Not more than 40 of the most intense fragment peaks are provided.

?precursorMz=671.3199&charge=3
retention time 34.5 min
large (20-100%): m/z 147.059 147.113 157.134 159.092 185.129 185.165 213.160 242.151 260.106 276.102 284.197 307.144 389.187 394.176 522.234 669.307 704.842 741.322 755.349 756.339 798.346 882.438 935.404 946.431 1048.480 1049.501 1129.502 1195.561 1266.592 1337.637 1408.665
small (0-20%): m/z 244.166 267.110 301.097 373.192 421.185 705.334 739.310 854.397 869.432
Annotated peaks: {"147.11": "y1", "157.13": "a2", "185.13": "b2", "242.15": "b3", "267.11": "int. HE", "276.10": "int. C(pam)T", "307.14": "y2", "421.19": "y3", "522.23": "y4", "669.31": "y5", "704.84": "y12^2+", "755.35": "y13^2+", "798.35": "y6", "935.40": "y7", "946.43": "b10-H2O", "1048.48": "y8", "1195.56": "y9", "1266.59": "y10", "1337.64": "y11", "1408.67": "y12"}
First choice: LAGSC(pam)TAAAFLHEFTNC(cam)K, 70%

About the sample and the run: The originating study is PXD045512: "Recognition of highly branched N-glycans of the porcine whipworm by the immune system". In terms of species, the sample is from Trichuris suis. Proteins were digested with trypsin. The experiment used Q Exactive as its mass spectrometer.